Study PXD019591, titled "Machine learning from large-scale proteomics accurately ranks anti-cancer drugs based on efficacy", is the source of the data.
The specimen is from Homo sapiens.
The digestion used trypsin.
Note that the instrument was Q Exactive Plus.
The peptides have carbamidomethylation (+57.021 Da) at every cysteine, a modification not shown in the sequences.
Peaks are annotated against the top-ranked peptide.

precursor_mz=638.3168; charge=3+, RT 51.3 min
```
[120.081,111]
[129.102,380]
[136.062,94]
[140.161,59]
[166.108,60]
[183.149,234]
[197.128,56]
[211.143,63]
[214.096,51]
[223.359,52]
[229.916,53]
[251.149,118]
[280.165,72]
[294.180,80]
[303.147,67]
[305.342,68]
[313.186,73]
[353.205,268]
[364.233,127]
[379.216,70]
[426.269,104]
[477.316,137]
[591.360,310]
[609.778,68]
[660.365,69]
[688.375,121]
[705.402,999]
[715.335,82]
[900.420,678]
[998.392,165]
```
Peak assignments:
y8	998.392
b2 +HI	251.149
b3 +L	364.233
b4 +I	477.316
b5 +N	591.360
b6 +N	705.402
b6 2+	353.205
y1-H2O	129.102
y3-H3PO4	313.186
y4-H3PO4	426.269
y6-H3PO4	715.335
y8-H3PO4	900.420
b6-NH3	688.375
int PI-CO	183.149
int PI	211.143
Sequence: HILINNPINACELS[Phospho]PK, very strong
Modified residues: phosphorylation on S14 | Elemental formula: C80H134N23O27PS | Monoisotopic mass: 1911.9278 Da | Mass error: +0.4 ppm | Matched intensity: 79% | Source protein: Centriolar coiled-coil protein of 110 kDa (CCP110, O43303) | Taxon: Homo sapiens | Specificity: one end was not made by the enzyme | Order not fixed by the main ion series: H1-I2, P7-I8, N9-K16